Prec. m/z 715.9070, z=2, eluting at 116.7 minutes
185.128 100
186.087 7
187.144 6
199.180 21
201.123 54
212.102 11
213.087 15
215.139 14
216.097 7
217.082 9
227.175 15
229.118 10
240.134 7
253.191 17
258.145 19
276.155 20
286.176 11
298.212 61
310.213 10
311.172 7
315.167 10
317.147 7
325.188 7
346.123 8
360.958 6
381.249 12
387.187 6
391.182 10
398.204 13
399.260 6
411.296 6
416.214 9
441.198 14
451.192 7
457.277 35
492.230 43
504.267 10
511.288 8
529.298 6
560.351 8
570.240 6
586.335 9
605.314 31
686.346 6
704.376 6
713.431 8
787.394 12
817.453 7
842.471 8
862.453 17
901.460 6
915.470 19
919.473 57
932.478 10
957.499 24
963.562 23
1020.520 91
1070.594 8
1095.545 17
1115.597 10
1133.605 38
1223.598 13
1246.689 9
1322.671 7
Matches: {"IAILTGGTVISEEK": "high"}
PTMs: none
Precursor error: -2.3 ppm
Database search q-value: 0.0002
Precursor neutral mass: 1429.799 Da
Residues the ladder does not order: I1-A2, G7-T8, S11-E12, E13-K14
Identified fragments:
mz,ion
276.155,y2
492.230,y4
605.314,y5
704.376,y6
862.453,y8
919.473,y9
1020.520,y10
1133.605,y11
1246.689,y12
185.128,b2
298.212,b3
411.296,b4
258.145,y2-H2O
387.187,y3-H2O
901.460,y9-H2O
1115.597,y11-H2O
187.144,int(LT-CO)
199.180,int(IL-CO)
201.123,int(TV)
215.139,int(LT)
216.097,int(TGG)
217.082,int(SE)
227.175,int(IL)
315.167,int(GGTV)
317.147,int(TGGT)
346.123,int(SEE)
399.260,int(AILT)

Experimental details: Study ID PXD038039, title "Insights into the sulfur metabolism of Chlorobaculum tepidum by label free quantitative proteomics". The biological source of the sample is Chlorobaculum tepidum TLS. Sample conditions: material: whole cell lysate; time: 40 hours post incubation. Proteolysis: trypsin. Fragmentation was carried out by HCD.